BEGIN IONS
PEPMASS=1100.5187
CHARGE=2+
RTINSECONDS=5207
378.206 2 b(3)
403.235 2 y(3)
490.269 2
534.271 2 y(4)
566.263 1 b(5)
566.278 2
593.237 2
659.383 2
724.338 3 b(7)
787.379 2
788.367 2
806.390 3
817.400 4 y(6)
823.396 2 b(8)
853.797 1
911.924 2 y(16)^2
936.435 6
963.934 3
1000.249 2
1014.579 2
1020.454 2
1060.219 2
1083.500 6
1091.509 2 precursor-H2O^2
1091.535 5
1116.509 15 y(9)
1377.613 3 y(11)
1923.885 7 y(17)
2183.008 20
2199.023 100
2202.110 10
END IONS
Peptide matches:
1) LYTGMGTVNFPSDPWMVER	secure, 99%
Modified residues: none
Formula: C99H146N24O29S2
Theoretical neutral mass: 2199.0129 Da
Explained intensity: 20%
Cleavages seen: 9 of 18
Order not shown by the fragments: L1-Y2, G4-M5, G6-T7, N9-F10, P11-D13, P14-W15, V17-R19

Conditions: Proteolysis: trypsin. The instrument in this experiment was timsTOF HT.